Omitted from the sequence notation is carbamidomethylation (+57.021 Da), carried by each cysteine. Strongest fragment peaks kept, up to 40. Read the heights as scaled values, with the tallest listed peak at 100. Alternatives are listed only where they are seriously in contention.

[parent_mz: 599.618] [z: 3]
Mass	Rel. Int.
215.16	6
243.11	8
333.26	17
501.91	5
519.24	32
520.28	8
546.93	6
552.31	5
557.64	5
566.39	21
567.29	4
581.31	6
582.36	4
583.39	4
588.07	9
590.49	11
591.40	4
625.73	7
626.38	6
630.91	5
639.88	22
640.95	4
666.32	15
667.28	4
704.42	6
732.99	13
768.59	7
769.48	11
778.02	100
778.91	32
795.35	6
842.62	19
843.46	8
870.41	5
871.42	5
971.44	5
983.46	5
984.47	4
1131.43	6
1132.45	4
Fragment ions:
a2	215.16
b2	243.11
y3	333.26
b8++	501.91
y4	519.24
y4 isotope	520.28
b9++	566.39
b10++	639.88
y5	666.32
y5 isotope	667.28
y11++	704.42
b11++	732.99
y12++	778.02
y6	795.35
y13++	842.62
b9	1131.43
b9 isotope	1132.45
Candidates, best first: {"IEFFHAEQEFWASR": "firm, 99%"}
Mods: none
Calculated mass: 1795.8318 Da
Cleavages seen: 7 of 13
Neutral mass: 1795.832 Da
Stretches of unproven order: F4-Q8, A12-R14

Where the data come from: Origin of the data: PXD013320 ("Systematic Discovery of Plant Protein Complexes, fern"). Sample source (organism): Ceratopteris richardii. The sample: run type: fraction series; material: frond extract; extract: native extract, size exclusion chromatography. Digest: trypsin. Recorded on Orbitrap Fusion. Fragment m/z values are accurate only to about 0.5.